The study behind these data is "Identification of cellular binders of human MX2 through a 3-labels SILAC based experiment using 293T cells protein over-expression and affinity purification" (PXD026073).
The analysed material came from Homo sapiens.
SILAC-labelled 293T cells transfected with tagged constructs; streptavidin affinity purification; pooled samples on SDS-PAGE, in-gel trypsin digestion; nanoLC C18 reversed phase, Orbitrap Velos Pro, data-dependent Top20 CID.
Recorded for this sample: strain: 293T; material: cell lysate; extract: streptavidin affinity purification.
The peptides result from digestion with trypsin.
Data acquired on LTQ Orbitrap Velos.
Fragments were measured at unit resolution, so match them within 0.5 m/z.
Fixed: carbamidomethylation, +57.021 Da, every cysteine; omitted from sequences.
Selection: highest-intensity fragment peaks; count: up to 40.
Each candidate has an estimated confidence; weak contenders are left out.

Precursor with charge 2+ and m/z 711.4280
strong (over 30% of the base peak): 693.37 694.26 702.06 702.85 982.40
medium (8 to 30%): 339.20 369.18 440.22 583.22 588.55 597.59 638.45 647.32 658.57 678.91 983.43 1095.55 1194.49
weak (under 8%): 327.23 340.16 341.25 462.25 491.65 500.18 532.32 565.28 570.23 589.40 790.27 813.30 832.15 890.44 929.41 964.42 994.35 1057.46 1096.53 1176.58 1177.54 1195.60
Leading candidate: VKVLPTHDASKVK (high, 99%)
PTMs: none
Chemical formula: C64H112N18O18
Monoisotopic mass: 1420.8402 Da
Mass error: +0.9 ppm
Explained intensity: 49%
Bond coverage: 6 of 12
Protein match: Filamin-A (FLNA, P21333)
Residues: 1537-1549
Protein's organism: Homo sapiens
Peak identities:
  532.32 y5
  647.32 y6
  982.40 y9
  491.65 y9++
  1095.55 y10
  1194.49 y11
  597.59 y11++
  327.23 b3
  440.22 b4
  638.45 b6
  890.44 b8
  964.42 y9-H2O
  702.06 precursor-H2O++
  983.43 y9 isotope
  1096.53 y10 isotope
  1195.60 y11 isotope